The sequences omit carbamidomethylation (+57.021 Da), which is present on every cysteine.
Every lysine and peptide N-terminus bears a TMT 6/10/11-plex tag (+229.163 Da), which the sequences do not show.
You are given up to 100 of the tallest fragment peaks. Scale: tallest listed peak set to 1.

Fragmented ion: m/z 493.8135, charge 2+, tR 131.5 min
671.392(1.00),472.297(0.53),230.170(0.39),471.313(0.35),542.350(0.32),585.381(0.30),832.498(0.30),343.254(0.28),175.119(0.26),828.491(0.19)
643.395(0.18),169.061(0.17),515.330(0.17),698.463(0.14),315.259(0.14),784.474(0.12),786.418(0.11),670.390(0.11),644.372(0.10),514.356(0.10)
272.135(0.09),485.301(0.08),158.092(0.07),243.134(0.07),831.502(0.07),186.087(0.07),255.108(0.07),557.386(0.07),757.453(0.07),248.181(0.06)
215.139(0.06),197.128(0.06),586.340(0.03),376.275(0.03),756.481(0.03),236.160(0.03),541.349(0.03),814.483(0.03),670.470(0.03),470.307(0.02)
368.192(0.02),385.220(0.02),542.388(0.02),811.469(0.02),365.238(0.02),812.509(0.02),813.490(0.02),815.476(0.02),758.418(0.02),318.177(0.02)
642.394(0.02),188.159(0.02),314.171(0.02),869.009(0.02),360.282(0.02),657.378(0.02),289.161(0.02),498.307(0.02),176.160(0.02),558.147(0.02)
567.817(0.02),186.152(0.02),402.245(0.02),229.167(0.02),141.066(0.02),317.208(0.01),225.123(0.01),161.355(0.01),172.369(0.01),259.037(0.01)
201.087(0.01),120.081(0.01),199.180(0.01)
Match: LELGLGR
Est. probability: 0.75
Next best: LELLGGR (prob. 0.15)
Two adjacent residues could be the other way round.
Observed mass: 985.612 Da
Matched peaks for the leading candidate: 158.092 is y1-NH3; 175.119 is y1; 230.170 is whole tag; 315.259 is a1; 343.254 is b1; 385.220 is y4-NH3; 402.245 is y4; 472.297 is b2; 485.301 is precursor-NH3²⁺; 498.307 is y5-NH3; 515.330 is y5; 557.386 is a3; 585.381 is b3; 644.372 is y6; 812.509 is b6

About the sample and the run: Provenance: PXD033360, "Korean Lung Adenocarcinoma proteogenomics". The biological source of the sample is Homo sapiens. The sample: material: lung tissue; clinical group: never-smoker lung adenocarcinoma without EGFR or ALK alteration; extract: tryptic peptides, high-pH reversed-phase fraction, global proteome; fraction: 7. Peptides were produced with trypsin as the protease. Note that the data were acquired on Q Exactive with HCD fragmentation.